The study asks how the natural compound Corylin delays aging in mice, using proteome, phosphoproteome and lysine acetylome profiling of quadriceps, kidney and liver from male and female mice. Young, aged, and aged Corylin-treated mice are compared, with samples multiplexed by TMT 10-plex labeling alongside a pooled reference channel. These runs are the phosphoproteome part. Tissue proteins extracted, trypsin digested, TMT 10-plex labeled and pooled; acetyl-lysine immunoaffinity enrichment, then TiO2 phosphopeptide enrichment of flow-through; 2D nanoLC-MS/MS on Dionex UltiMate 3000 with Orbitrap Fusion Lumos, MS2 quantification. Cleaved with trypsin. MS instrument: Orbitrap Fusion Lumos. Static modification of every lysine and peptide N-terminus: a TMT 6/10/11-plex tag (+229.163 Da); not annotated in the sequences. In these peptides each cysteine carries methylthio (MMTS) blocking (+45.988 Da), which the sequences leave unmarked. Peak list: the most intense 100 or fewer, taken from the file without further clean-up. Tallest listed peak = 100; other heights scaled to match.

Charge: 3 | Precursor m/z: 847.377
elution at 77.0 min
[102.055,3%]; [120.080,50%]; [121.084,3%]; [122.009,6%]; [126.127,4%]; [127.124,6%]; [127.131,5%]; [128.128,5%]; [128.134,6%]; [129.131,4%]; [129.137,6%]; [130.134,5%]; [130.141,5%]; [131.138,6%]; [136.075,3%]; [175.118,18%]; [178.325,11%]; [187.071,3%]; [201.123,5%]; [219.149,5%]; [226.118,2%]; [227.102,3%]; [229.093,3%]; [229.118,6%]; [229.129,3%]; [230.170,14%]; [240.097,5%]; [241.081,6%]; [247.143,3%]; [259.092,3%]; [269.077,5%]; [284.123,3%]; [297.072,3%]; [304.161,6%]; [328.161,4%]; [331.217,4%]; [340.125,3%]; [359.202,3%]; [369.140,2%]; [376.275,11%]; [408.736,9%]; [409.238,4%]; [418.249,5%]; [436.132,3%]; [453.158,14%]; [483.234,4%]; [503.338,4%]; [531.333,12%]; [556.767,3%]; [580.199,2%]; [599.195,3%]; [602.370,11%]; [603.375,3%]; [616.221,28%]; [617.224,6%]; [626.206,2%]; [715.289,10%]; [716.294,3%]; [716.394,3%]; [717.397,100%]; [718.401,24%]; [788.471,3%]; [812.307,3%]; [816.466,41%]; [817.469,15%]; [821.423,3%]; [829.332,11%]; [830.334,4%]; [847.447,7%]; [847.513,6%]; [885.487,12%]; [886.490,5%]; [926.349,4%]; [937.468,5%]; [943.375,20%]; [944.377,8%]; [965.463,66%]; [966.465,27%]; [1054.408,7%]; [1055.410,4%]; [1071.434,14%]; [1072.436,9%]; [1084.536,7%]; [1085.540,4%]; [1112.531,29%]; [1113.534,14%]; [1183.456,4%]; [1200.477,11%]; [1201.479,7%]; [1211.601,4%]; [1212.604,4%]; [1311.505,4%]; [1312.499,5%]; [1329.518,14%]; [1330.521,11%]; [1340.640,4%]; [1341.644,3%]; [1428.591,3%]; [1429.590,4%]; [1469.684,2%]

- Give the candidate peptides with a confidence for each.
  TSLADVCFVEEQNNVYCER
P(correct): 99%
Close rivals: none in contention

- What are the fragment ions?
  imm. E at 102.06 | imm. F at 120.08 | imm. F isotope at 121.08 | tag reporter at 126.13 | tag reporter at 127.12 | tag reporter at 127.13 | tag reporter at 128.13 | tag reporter at 128.13 | tag reporter at 129.13 | tag reporter at 129.14 | tag reporter at 130.13 | tag reporter at 130.14 | tag reporter at 131.14 | imm. Y at 136.08 | y1 at 175.12 | int. AD at 187.07 | int. SL at 201.12 | int. FV-CO at 219.15 | int. NN at 229.09 | int. VE at 229.12 | tag ion at 230.17 | int. EE-H2O at 241.08 | int. FV at 247.14 | int. EE at 259.09 | int. CF-CO at 269.08 | int. CF at 297.07 | y2 at 304.16 | int. NNV at 328.16 | b1 at 331.22 | b2 at 418.25 | y3-NH3 at 436.13 | y3 at 453.16 | a3 at 503.34 | b3 at 531.33 | y4-NH3 at 599.20 | b4 at 602.37 | b4 isotope at 603.38 | y4 at 616.22 | y4 isotope at 617.22 | y5 at 715.29 | y5 isotope at 716.29 | b5 at 717.40 | b5 isotope at 718.40 | a6 at 788.47 | y6-NH3 at 812.31 | b6 at 816.47 | b6 isotope at 817.47 | y6 at 829.33 | y6 isotope at 830.33 | y7-NH3 at 926.35 | a7 at 937.47 | y7 at 943.38 | y7 isotope at 944.38 | b7 at 965.46 | b7 isotope at 966.47 | y8-NH3 at 1054.41 | y8-NH3 isotope at 1055.41 | y8 at 1071.43 | y8 isotope at 1072.44 | a8 at 1084.54 | a8 isotope at 1085.54 | b8 at 1112.53 | b8 isotope at 1113.53 | y9-NH3 at 1183.46 | y9 at 1200.48 | y9 isotope at 1201.48 | b9 at 1211.60 | b9 isotope at 1212.60 | y10-H2O at 1311.51 | y10-NH3 at 1312.50 | y10 at 1329.52 | y10 isotope at 1330.52 | b10 at 1340.64 | b10 isotope at 1341.64 | y11 at 1428.59 | y11 isotope at 1429.59 | b11 at 1469.68

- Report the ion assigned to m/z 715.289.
  Ion y5 is the peak at m/z 715.289: the last 5 residues (VYCER), charge 1+.

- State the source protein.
  LIM domain-binding protein 3 (Ldb3, Q9JKS4), residues 578 to 596.

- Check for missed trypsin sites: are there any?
  Missed cleavages: none.